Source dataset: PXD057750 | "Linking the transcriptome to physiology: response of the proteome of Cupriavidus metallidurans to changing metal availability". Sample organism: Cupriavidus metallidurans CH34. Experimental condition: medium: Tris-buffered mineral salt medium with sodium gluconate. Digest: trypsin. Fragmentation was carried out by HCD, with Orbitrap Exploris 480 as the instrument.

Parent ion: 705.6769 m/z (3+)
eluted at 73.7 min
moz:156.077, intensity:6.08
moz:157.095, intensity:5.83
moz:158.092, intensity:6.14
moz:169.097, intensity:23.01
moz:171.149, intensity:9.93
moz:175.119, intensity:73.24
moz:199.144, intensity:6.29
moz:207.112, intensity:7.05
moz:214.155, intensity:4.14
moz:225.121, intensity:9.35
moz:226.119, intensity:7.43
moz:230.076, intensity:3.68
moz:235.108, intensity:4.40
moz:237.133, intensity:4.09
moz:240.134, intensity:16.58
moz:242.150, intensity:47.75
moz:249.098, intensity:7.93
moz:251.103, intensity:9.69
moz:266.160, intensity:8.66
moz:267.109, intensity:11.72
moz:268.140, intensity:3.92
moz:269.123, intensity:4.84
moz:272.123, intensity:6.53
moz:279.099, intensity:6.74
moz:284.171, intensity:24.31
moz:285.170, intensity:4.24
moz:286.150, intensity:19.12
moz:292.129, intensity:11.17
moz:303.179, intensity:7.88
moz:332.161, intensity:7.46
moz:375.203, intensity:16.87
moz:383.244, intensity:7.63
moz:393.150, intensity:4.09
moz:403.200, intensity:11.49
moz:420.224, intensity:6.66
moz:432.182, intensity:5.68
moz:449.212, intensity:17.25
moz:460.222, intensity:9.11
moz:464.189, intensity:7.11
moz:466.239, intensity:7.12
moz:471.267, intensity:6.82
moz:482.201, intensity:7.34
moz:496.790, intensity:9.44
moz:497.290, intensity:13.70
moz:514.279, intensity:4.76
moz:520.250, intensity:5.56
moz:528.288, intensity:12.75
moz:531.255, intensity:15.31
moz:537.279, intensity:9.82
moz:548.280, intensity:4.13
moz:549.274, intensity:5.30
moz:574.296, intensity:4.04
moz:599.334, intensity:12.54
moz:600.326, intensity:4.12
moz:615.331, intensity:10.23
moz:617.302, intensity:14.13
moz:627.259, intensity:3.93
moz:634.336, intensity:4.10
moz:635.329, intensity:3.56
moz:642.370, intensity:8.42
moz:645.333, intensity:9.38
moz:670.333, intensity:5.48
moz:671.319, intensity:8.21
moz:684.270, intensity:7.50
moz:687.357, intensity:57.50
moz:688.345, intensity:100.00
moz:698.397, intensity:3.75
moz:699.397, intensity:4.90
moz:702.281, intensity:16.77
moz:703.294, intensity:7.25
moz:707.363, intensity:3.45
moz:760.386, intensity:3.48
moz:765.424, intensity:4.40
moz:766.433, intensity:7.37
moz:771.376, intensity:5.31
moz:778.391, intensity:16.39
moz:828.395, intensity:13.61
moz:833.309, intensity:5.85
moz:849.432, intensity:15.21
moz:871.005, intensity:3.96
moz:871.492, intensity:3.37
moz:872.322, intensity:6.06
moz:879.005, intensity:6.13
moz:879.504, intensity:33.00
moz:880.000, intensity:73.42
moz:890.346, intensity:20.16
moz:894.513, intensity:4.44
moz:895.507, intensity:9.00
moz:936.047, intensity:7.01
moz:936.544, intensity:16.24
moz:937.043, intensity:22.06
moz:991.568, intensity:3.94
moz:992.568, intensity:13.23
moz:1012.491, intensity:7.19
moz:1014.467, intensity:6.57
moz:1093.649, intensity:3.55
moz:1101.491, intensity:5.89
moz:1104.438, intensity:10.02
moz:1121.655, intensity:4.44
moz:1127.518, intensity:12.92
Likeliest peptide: VVVNDLGVSMSGEGGDAGPAQR
Reliability: 90%
Other contenders: none in contention
Monoisotopic mass: 2114.0062 Da
Share of listed intensity explained: 15%
Bonds covered: 9 of 21
Measured neutral mass: 2114.009 Da
Identified fragments: 175.119 is y_1; 286.150 is y_2-NH3; 828.395 is y_9; 528.288 is y_5; 171.149 is a_2; 303.179 is y_2; 471.267 is y_4; 1014.467 is y_11; 199.144 is b_2; 158.092 is y_1-NH3; 1101.491 is y_12; 771.376 is y_8